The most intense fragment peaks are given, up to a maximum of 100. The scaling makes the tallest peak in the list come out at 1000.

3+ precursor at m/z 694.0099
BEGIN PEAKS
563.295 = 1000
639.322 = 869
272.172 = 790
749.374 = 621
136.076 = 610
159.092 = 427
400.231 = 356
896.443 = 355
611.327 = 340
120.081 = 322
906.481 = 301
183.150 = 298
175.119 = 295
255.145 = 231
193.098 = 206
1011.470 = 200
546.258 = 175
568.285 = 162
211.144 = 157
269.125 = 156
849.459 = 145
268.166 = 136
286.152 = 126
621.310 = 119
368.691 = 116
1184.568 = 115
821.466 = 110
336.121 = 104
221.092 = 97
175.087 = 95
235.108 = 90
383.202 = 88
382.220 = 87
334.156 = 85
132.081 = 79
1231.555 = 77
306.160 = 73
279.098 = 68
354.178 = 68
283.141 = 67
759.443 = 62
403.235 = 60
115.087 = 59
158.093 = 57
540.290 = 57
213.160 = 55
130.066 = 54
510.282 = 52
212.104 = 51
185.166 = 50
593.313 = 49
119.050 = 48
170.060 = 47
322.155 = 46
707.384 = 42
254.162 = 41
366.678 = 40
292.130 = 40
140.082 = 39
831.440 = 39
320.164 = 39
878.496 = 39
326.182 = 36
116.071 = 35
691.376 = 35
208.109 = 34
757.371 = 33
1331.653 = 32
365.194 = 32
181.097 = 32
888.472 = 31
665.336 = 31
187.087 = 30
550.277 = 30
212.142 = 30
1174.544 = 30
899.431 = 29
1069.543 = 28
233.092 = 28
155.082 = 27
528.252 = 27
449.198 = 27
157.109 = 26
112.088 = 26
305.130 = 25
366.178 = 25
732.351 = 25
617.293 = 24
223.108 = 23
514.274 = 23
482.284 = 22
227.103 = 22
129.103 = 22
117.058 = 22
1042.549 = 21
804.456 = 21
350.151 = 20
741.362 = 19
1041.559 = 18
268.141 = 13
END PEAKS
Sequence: ERPGGAAPLGYDFWYQPR [0.99]
PTMs: none
Chemical formula: C97H134N26O26
Calculated monoisotopic mass: 2078.9963 Da
Mass error: +5.6 ppm
Explained intensity: 86%
Cleavages seen: 14 of 17
Source protein: Methanethiol oxidase (SELENBP1, Q13228)
Position in protein: 178-195
Organism: Homo sapiens
Observed mass: 2079.008 Da
Fragment matches: immonium R-NH3 (112.088), immonium F (120.081), immonium Y (136.076), PG internal (155.082), y1-H2O (157.109), y1-NH3 (158.093), immonium W (159.092), y1 (175.119), PL-CO internal (183.150), GY-CO internal (193.098), PL internal (211.144), b4-NH3^2 (212.104), GY internal (221.092), y2-H2O (254.162), y2-NH3 (255.145), b2-H2O (268.141), PLG internal (268.166), b2-NH3 (269.125), y2 (272.172), YD internal (279.098), PGGA internal (283.141), b2 (286.152), YQ internal (292.130), FW-CO internal (306.160), b7^2 (320.164), WY-CO internal (322.155), FW internal (334.156), GYD internal (336.121), WY internal (350.151), PGGAA internal (354.178), b3-H2O (365.194), b3-NH3 (366.178), y5-NH3^2 (366.678), b8^2 (368.691), y3-H2O (382.220), b3 (383.202), y3 (400.231), a6 (540.290), PLGYD internal (546.258), b6-H2O (550.277), y4 (563.295), b6 (568.285), a7 (611.327), b7-H2O (621.310), b7 (639.322), y5-NH3 (732.351), y5 (749.374), a9 (821.466), b9 (849.459), b10-H2O (888.472), y6 (896.443), b10 (906.481), y7 (1011.470), b11 (1069.543), y8 (1174.544), b12 (1184.568), y9 (1231.555)

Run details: Species: Homo sapiens. The experiment used HCD for fragmentation.